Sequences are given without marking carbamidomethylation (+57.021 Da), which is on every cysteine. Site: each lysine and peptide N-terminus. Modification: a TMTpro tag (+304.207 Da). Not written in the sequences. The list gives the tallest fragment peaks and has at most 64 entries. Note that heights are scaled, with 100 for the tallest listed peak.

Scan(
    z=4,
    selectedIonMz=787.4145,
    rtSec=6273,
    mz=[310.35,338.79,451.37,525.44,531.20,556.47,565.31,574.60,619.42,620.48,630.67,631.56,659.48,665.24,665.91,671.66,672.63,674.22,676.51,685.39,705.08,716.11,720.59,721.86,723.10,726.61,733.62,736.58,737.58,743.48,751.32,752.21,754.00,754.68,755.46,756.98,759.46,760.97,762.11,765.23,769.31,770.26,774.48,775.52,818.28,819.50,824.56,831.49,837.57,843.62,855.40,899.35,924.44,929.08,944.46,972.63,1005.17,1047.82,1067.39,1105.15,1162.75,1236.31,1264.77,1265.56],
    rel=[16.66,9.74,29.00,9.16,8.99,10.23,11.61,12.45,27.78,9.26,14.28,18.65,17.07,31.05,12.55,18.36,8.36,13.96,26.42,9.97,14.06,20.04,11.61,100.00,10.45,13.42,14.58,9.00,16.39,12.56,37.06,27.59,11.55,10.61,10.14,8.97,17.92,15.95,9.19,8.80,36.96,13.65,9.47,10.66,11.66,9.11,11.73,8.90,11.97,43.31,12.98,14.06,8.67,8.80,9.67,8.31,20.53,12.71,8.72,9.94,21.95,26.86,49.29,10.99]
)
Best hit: LVQSFAVVLFECHQMDDFGPAK
ID confidence: fairly high, 90%
Mods: only the fixed ones | Molecular formula: C131[13C]14H222N30[15N]4O39S2 | Calculated mass: 3145.6226 Da | Error: +2.0 ppm | Intensity explained: 28% | Backbone bonds with an ion: 8 of 21 | Order not shown by the fragments: L1-F5, A6-E11, C12-M15, P20-A21
Annotation: 310.35 = y3(2+), 338.79 = y4(2+), 451.37 = y1, 619.42 = y3, 620.48 = y3+i, 659.48 = y4-NH3, 676.51 = y4, 756.98 = y17(3+), 769.31 = b11(2+), 1047.82 = b15(2+), 1105.15 = b16(2+), 1162.75 = b17(2+), 1236.31 = b18(2+), 1264.77 = b19(2+)

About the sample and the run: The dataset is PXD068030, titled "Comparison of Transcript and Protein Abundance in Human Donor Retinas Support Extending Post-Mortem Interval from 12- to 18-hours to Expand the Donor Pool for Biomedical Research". The sample material stems from Homo sapiens. Sample details: material: retina (macular punch inferior to fovea); mixed in multiplex: post-mortem interval 12 h and 18 h, 7 donors; fraction: high pH fraction 35% acetonitrile. Cleaved with trypsin. Mass spectrometer Orbitrap Eclipse, fragmentation CID. The fragment scans are low resolution (about ±0.5 m/z).